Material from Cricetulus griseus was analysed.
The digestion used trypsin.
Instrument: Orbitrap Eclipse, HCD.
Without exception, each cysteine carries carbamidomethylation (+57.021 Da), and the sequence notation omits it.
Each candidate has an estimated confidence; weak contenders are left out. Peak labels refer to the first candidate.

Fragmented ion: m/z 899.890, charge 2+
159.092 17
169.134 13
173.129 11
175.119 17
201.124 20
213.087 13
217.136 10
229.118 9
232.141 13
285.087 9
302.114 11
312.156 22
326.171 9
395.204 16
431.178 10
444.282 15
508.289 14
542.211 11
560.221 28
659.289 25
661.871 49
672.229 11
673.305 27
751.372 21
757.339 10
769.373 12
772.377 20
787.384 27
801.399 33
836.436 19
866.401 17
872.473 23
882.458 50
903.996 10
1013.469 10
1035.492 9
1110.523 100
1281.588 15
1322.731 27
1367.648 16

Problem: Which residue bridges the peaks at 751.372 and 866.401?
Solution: A gap of 115.029 fits aspartate (D), residue mass 115.027.

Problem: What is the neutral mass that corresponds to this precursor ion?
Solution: A neutral mass of 1797.765 Da follows from (m/z − 1.00728) × 2.

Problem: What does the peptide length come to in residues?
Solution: 15 amino acid residues.

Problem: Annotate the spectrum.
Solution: 159.09 -> imm W | 175.12 -> y1+ | 232.14 -> y2+ | 302.11 -> b2+ | 395.20 -> y3+ | 508.29 -> y4+ | 672.23 -> b6-NH3+ | 751.37 -> y6+ | 866.40 -> y7+ | 1013.47 -> y8+ | 1110.52 -> y9+ | 1281.59 -> y11+

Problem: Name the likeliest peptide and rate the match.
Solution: WDTDGNPFDQDIYGR (secure, 99%)

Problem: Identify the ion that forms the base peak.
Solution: Peak at m/z 1110.523, assigned y9+: the last 9 residues (PFDQDIYGR), charge 1+.

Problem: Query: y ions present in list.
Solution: y1, y2, y3, y4, y6, y7, y8, y9 and y11.

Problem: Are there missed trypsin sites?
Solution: No missed sites.